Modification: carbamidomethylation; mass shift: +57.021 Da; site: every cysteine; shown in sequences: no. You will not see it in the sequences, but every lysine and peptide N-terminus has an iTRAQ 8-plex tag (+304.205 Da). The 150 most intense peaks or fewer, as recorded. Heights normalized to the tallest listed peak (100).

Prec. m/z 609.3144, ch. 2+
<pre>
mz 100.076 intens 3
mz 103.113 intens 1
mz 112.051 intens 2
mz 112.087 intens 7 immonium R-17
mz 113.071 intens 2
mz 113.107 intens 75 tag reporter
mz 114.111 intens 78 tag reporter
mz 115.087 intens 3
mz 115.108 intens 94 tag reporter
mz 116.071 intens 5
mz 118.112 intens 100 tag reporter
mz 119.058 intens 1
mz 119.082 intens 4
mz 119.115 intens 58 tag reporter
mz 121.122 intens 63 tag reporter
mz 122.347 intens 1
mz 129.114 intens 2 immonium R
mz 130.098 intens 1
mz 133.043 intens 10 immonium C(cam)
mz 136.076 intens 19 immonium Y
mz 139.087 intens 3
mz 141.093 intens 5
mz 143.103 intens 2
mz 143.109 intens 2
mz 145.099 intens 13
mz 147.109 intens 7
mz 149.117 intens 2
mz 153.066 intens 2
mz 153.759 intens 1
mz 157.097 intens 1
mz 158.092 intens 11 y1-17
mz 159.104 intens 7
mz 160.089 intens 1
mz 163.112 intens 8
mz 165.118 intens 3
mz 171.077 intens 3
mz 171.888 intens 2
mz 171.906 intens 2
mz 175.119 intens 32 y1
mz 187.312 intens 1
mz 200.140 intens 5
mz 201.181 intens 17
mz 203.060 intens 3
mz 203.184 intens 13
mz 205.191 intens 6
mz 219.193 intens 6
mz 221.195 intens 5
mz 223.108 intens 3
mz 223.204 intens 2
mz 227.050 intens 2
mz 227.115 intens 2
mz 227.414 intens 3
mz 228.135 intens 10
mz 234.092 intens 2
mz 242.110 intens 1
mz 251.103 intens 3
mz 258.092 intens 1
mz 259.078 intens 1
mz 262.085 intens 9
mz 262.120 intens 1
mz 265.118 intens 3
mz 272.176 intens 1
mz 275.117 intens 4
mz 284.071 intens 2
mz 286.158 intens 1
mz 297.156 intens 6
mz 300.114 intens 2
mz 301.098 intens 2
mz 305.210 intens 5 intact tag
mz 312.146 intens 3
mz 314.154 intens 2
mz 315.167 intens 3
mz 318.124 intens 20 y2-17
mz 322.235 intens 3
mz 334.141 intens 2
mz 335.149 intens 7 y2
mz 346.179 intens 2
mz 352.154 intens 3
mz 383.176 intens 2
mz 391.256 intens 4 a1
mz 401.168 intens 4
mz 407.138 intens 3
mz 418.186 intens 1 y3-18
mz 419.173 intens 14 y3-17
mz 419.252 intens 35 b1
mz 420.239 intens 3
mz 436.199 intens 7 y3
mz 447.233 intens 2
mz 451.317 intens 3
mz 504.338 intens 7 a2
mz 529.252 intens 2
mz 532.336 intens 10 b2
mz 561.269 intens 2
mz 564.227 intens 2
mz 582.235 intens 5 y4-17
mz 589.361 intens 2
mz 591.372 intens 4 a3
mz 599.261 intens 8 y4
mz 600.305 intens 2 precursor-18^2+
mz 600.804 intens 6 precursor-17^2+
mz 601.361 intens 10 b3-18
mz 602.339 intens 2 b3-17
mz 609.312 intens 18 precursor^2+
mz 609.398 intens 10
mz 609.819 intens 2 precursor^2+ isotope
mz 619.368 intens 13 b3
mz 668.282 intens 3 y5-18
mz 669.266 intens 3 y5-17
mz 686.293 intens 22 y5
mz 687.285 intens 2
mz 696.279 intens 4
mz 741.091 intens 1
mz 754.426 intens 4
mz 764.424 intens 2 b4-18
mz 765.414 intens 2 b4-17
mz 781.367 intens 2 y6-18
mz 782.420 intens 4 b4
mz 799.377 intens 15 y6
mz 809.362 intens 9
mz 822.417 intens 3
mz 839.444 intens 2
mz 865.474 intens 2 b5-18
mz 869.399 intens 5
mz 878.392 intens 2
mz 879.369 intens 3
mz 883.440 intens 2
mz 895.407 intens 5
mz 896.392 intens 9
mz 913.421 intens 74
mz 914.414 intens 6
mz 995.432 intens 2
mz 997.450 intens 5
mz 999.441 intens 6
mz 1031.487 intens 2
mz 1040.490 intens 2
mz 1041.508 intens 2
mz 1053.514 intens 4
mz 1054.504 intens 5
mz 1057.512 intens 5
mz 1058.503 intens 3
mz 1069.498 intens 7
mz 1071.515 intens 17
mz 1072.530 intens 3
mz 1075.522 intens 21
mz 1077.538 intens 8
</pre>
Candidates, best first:
- NLSYTCR, probability 0.99
Mods: only the fixed ones; Chemical formula: C44[13C]7H84N15[15N]O16S; Precursor error: -2.8 ppm; Intensity explained: 62%; Bond coverage: 6 of 6; Residues whose order the peaks leave open: none

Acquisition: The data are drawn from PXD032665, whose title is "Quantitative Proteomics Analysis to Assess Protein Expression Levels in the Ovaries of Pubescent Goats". Sample species: Capra hircus. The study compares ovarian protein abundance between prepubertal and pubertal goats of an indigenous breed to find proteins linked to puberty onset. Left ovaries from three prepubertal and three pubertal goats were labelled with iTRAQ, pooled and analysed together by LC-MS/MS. The sample: strain: Anhui white goat; material: ovary; itraq mix: prepubertal and pubertal ovaries. Protein digestion was performed with trypsin. Instrument used: Q Exactive HF.